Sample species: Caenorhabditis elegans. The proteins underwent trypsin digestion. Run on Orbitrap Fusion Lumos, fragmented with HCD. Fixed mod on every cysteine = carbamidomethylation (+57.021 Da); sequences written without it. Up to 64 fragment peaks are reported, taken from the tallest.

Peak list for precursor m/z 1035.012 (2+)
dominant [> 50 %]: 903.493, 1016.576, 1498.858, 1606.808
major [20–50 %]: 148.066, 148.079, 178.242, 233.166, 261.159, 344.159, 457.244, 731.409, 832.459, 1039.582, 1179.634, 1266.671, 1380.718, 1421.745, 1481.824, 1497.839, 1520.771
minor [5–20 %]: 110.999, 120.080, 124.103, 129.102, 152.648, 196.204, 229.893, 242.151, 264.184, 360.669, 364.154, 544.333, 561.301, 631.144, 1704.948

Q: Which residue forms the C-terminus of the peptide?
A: Arginine, symbol R.

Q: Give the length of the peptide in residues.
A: 19 amino acid residues.

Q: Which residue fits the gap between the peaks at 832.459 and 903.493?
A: Gap 71.034: alanine (A), residue mass 71.037.

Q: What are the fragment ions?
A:
- y5, 561.301
- y7 +GL, 731.409
- y8 +T, 832.459
- y9 +A, 903.493
- y10 +L, 1016.576
- y11 +Y, 1179.634
- y12 +S, 1266.671
- y13 +N, 1380.718
- y15 +PE, 1606.808
- b2 +FL, 261.159
- y4-17, 457.244
- a2, 233.166
- imm(F), 120.080

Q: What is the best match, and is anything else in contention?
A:
* FLSDPENSYLATGLSGELR [99%]